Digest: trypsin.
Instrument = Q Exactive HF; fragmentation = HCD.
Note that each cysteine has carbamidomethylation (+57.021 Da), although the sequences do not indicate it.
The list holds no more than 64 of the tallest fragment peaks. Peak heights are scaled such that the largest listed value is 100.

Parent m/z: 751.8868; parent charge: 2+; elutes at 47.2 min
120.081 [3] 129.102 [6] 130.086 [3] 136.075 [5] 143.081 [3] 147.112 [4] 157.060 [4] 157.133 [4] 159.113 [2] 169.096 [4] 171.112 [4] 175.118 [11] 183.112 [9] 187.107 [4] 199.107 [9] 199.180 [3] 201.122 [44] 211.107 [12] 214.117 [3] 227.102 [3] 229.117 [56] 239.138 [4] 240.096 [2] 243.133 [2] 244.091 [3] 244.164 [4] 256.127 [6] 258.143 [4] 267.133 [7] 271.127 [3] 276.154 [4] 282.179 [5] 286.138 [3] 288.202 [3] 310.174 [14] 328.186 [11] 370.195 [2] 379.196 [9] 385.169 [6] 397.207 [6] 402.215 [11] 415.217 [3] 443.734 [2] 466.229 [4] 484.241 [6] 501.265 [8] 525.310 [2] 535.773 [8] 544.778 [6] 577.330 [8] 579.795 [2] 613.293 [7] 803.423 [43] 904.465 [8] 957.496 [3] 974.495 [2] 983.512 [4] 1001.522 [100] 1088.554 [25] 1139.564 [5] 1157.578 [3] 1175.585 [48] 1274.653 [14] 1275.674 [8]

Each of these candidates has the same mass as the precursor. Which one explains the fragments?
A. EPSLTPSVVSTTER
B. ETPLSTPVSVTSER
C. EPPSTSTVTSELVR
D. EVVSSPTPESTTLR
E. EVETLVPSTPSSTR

D (EVVSSPTPESTTLR). b and y ions matched: 2 for A, 1 for B, 2 for C, 15 for D and 3 for E.

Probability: 0.99
Assigned peaks:
175.12,y1 +R
288.20,y2 +L
577.33,y5 +STT
803.42,y7 +PE
402.22,y7²⁺
904.47,y8 +T
1001.52,y9 +P
501.27,y9²⁺
1088.55,y10 +S
544.78,y10²⁺
1175.59,y11 +S
1274.65,y12 +V
229.12,b2 +EV
328.19,b3 +V
415.22,b4 +S
443.73,y8-H2O²⁺
983.51,y9-H2O
535.77,y10-H2O²⁺
1157.58,y11-H2O
211.11,b2-H2O
310.17,b3-H2O
397.21,b4-H2O
484.24,b5-H2O
201.12,a2
159.11,internal VS-CO
169.10,internal VS-H2O
171.11,internal PT-CO
187.11,internal VS
199.11,internal PT
227.10,internal PE
286.14,internal SPT